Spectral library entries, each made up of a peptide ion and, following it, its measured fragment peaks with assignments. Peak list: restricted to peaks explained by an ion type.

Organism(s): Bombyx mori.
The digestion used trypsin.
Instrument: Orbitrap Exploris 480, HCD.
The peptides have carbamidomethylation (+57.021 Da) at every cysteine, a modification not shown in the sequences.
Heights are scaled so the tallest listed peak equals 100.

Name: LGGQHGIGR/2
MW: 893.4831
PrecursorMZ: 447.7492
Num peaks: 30
101.0713 18 Imm-Q
110.0715 38 Imm-H
112.0871 8 Imm-R-NH3
143.1181 9 a2
158.0930 8 y1-NH3
171.1129 25 b2
175.1193 24 y1
186.0886 6 int. GQ
215.1141 8 y2-NH3
228.1345 8 b3
232.1406 21 y2
270.1566 55 y5 2+
325.6731 18 y6-NH3 2+
345.2258 9 y3
354.1836 6 y7-NH3 2+
362.6967 30 y7 2+
380.1681 8 int. GGQH
382.6956 23 y8-NH3 2+
391.2075 100 y8 2+
402.2471 88 y4
438.7469 9 p-H2O 2+
439.2412 16 p-NH3 2+
465.2570 14 a5
493.2529 8 b5
522.2803 7 y5-NH3
539.3060 74 y5
550.2767 8 b6
724.3887 17 y7
764.3869 7 y8-NH3
781.4076 41 y8
Certainty: firm

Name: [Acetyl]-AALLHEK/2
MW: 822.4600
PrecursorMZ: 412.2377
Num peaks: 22
102.0554 7 Imm-E
110.0715 82 Imm-H
114.0551 66 b1
129.1023 44 y1-H2O
130.0865 27 y1-NH3
147.1131 42 y1
185.0926 45 b2
258.1456 23 y2-H2O
270.1821 13 a3
276.1576 30 y2
298.1771 17 b3
320.1961 19 y5 2+
355.7148 23 y6 2+
364.2351 23 int. LLH
380.1937 27 int. LHE
395.2042 8 y3-H2O
435.2727 16 int. ALLH
493.2801 11 int. LLHE
508.2919 7 y4-H2O
526.2997 100 y4
639.3836 55 y5
710.4271 63 y6
Certainty: firm